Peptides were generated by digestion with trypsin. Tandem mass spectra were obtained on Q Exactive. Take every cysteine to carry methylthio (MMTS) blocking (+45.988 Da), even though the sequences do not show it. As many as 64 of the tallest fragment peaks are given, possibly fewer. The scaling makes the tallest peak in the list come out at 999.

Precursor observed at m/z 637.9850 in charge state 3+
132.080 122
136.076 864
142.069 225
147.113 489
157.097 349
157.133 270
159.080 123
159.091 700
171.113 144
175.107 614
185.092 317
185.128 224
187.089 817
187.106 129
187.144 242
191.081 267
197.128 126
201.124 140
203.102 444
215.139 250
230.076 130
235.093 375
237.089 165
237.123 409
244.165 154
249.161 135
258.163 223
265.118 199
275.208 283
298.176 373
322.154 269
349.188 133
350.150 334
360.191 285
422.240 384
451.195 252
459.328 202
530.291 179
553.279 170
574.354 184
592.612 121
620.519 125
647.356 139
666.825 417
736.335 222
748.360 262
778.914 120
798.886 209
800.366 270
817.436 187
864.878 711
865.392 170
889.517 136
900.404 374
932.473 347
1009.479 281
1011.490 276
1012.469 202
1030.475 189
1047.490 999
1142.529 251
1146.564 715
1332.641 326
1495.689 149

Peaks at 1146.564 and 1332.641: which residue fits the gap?
The difference is 186.077, which corresponds to tryptophan (W), residue mass 186.079.

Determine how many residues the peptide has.
16 residues.

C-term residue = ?
K, lysine.

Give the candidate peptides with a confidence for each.
TTLTYWVDDNEDAIKK
Estimated confidence: 0.99

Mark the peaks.
136.08 [imm(Y)], 147.11 [y1], 157.13 [internal AI-CO], 159.09 [imm(W)], 175.11 [a2], 185.09 [b2-H2O], 185.13 [internal AI], 187.14 [internal TL-CO], 197.13 [internal TL-H2O], 203.10 [b2], 215.14 [internal TL], 230.08 [internal DN], 237.12 [internal TY-CO], 265.12 [internal TY], 275.21 [y2], 298.18 [b3-H2O], 322.15 [internal YW-CO], 350.15 [internal YW], 451.20 [internal TYW], 459.33 [y4], 574.35 [y5], 666.83 [y11^2], 748.36 [y12^2], 798.89 [y13^2], 817.44 [y7], 932.47 [y8], 1030.48 [y9-NH3], 1047.49 [y9], 1146.56 [y10], 1332.64 [y11], 1495.69 [y12]

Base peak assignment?
The peak at m/z 1047.490 belongs to y9, i.e. the last 9 residues (DDNEDAIKK), charge 1+.